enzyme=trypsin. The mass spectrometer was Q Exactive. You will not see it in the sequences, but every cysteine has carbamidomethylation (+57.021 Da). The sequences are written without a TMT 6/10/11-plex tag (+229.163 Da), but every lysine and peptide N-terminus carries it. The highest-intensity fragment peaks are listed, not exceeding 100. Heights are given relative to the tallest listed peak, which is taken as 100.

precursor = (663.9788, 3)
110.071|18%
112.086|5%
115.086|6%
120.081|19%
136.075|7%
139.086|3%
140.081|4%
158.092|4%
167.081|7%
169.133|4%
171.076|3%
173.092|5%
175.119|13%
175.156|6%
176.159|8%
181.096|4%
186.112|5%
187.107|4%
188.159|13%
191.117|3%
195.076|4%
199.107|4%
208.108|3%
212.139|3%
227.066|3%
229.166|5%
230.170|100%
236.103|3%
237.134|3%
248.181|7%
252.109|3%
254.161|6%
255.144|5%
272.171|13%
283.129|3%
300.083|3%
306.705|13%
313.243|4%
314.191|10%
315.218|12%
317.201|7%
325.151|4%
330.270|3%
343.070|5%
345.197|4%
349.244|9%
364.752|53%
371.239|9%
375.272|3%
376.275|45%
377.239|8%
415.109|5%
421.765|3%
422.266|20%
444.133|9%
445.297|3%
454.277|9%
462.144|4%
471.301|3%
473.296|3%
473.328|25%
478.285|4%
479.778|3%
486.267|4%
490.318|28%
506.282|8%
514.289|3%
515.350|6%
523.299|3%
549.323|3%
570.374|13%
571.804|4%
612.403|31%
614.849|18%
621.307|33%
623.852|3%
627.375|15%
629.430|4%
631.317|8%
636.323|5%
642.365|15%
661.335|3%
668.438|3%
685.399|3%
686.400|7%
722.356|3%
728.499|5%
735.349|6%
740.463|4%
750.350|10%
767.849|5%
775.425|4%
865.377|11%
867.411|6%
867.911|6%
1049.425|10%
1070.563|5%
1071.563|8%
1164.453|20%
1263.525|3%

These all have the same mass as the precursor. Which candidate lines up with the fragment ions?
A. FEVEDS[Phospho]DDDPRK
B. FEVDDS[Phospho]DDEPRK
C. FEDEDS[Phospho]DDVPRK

C, i.e. FEDEDS[Phospho]DDVPRK.

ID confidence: confident, 99%
Peak assignments:
112.086  imm(R-NH3)
120.081  imm(F)
230.170  intact tag
306.705  y3-NH3^2
315.218  y3^2
349.244  a1
364.752  y4^2
376.275  y1
377.239  b1
422.266  y5^2
478.285  a2
479.778  y6^2
506.282  b2
514.289  y7-H3PO4^2
515.350  y2-NH3
571.804  y8-H3PO4^2
612.403  y3-NH3
621.307  b3
629.430  y3
631.317  p-H3PO4^3
636.323  y9-H3PO4^2
722.356  a4
728.499  y4
750.350  b4
865.377  b5
1049.425  b7-H3PO4
1164.453  b8-H3PO4
1263.525  b9-H3PO4